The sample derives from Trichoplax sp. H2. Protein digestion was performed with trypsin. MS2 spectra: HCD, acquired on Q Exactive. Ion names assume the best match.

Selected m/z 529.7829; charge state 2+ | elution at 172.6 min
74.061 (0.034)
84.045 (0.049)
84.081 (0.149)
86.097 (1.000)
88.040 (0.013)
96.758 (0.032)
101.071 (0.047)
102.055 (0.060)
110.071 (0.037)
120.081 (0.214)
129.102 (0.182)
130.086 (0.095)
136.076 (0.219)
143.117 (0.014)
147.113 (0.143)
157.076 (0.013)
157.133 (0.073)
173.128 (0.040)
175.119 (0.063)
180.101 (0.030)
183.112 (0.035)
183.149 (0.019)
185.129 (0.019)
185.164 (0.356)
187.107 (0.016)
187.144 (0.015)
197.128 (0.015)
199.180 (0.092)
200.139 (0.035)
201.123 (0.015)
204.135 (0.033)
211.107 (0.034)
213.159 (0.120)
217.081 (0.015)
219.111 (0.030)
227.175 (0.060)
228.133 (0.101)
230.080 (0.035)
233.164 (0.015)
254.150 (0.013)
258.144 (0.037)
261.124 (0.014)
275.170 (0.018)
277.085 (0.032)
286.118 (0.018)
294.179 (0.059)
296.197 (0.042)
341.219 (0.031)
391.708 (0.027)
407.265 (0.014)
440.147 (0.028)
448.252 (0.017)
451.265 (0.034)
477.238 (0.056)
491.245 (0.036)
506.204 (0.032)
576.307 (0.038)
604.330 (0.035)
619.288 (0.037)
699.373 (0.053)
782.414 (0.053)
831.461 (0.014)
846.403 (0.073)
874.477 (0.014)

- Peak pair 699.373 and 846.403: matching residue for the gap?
  Measured gap 147.030 versus residue mass 147.035: a match to methionine (M) with oxidation.

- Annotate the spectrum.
  y1 +K at 147.113; y2 +F at 294.179; y3 +I at 407.265; y5 +EY at 699.373; y6 +M[+15.9949] at 846.403; b2 +VL at 213.159; y1-H2O at 129.102; y1-NH3 at 130.086; b3-CH4SO at 296.197; a2 at 185.164; LM[+15.9949] internal at 261.124; M[+15.9949]E internal at 277.085; M[+15.9949]EY internal at 440.147; Imm-E-H2O at 84.045; Imm-K-NH3 at 84.081; Imm-L/I at 86.097; Imm-E at 102.055; Imm-F at 120.081; Imm-Y at 136.076

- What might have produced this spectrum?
  VLM[+15.9949]EYIFK
Estimated confidence: almost certain